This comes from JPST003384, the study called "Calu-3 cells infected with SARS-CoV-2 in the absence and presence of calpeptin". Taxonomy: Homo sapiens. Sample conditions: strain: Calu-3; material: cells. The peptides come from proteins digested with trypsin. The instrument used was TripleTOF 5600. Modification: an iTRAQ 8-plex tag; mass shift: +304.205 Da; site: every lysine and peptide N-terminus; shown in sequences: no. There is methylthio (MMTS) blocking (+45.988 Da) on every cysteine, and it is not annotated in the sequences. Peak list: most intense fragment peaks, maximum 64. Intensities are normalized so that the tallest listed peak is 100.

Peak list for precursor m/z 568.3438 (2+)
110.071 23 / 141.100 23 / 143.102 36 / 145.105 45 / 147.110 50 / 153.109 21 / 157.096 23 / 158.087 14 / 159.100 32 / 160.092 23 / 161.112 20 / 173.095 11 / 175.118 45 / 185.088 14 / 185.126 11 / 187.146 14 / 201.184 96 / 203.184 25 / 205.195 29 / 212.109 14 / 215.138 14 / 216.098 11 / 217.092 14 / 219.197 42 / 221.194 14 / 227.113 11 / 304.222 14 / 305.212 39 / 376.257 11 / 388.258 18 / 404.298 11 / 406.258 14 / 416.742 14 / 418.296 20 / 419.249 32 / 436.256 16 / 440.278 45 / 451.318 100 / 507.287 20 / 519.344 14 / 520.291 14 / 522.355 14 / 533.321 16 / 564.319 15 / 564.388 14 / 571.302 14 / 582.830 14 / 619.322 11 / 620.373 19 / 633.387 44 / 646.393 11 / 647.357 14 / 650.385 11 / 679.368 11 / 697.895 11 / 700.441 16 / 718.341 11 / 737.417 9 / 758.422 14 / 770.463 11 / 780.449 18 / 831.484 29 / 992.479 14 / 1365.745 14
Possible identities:
  MALVLER, more likely than not
Measured neutral mass: 1134.673 Da
Fragment annotation: 175.118 [y1], 305.212 [tag ion], 436.256 [b1], 507.287 [b2], 620.373 [b3], 700.441 [y6]